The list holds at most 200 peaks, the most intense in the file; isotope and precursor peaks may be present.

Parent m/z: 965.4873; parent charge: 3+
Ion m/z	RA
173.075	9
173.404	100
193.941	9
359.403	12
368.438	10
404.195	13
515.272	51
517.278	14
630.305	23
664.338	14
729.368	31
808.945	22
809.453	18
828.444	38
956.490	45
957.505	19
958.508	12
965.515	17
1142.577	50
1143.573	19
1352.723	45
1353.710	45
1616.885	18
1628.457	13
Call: FLNAASTSLSTYATNPLWQVVDGPWR - 90%
Bonds covered: 8 of 25 | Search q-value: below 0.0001 | Protein match: Oligopeptide-binding protein AppA (appA1, A0A0D8FR19) | Organism: Ferrimicrobium acidiphilum | Stretches of unproven order: F1-A5, S6-N15, P16-L17, G23-R26
Ion assignments: y4 at 515.272 | y5 at 630.305 | y6 at 729.368 | y7 at 828.444 | y8 at 956.490 | y9 at 1142.577 | y11 at 1352.723 | b5 at 517.278 | y9 isotope at 1143.573

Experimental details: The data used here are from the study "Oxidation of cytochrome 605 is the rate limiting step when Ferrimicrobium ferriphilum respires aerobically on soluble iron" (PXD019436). Sample: Ferrimicrobium acidiphilum DSM 19497. Recorded for this sample: strain: DSM 19497; material: cells. Digestion of the proteins employed trypsin. Fragment spectra were generated by HCD and measured on Orbitrap Fusion.